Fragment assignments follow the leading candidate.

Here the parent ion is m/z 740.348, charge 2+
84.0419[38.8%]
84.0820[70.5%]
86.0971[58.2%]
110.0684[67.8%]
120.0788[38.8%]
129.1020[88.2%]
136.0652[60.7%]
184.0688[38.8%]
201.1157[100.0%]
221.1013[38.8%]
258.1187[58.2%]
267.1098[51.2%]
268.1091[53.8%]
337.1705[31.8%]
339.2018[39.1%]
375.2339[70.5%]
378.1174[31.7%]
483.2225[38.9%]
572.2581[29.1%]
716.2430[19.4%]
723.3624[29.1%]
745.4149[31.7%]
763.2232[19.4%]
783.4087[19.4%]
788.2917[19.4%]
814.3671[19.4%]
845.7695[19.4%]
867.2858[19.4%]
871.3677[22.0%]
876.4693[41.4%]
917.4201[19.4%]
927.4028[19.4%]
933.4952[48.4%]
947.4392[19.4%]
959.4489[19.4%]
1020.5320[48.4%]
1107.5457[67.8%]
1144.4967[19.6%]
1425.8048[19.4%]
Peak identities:
375.2339 y3 +SLR
745.4149 y7
876.4693 y8 +M
933.4952 y9 +G
1020.5320 y10 +S
1107.5457 y11 +S
788.2917 b9-H2O
86.0971 immonium L/I
Sequence: AADDSSGMAIADSLR [fairly confident, 90%]
PTMs: none
Formula: C58H98N18O25S
Monoisotopic mass: 1478.6671 Da
Intensity explained: 25%
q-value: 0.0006
Source protein: Flagellin B (flaB, Q07911)
Position in protein: 41-55
Organism: Helicobacter pylori
Observed mass: 1478.681 Da
Residues the ladder does not order: A1-D4, A9-D12, S13-R15

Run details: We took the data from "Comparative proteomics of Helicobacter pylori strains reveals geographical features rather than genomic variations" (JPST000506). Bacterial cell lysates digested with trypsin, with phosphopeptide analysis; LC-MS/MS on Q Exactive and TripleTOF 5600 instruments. Recorded for this sample: organism: Helicobacter pylori. The proteins had been digested by trypsin.